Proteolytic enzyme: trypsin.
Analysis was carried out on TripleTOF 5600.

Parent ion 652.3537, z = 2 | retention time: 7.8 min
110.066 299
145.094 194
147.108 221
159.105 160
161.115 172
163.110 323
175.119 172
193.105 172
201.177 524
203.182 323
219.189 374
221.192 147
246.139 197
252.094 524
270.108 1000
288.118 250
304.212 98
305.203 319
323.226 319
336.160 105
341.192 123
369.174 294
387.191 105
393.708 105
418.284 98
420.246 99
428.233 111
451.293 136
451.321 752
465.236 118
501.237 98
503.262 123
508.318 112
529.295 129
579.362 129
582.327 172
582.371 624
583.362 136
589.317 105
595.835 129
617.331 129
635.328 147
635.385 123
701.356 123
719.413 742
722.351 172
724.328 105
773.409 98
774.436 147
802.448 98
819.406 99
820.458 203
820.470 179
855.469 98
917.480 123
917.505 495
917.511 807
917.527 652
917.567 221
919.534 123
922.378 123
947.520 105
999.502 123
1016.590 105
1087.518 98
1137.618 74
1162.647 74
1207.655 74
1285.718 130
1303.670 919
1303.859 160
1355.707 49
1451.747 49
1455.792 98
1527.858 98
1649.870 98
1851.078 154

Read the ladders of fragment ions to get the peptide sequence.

The precursor sits at m/z 652.3537 with charge 2+, so the neutral mass is 1302.693 Da.

Reading the y ions from the C-terminus, with water plus a proton (19.018) as the start:
y1 451.321: +432.303 = K(+304.21)
y2 582.371: +131.050 = M
y3 719.413: +137.042 = H
y4 820.470: +101.057 = T
y5 917.511: +97.041 = P
y6 1016.590: +99.079 = V
Interval from the last y ion to the full peptide (MH+): 287.11 = a mass that would fit T + W

b fragments, read from the N-terminus, starting with one proton (1.007):
b 288.118: +287.111 = a mass that would fit T + W
b 387.191: +99.073 = V
b 722.351: +335.160 = a stretch that the mass alone does not identify
Delta (MH+ - H2O - last b): 563.34 = a mass that would fit K(+304.21) + M

Partial sequence: <287.111>VPTHMK(itraq8).

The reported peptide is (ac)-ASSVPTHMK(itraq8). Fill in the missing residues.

287.111 = (ac)-ASS (calculated 287.112)
Calculated mass 1302.691 Da; observed 1302.693 Da.

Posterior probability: 99%
Ion assignments:
270.108  b3-H2O
917.511  y5
451.321  y1
719.413  y3
582.371  y2
369.174  b4-H2O
288.118  b3
820.470  y4
722.351  b7
595.835  y8²⁺
1016.590  y6
387.191  b4
802.448  y4-H2O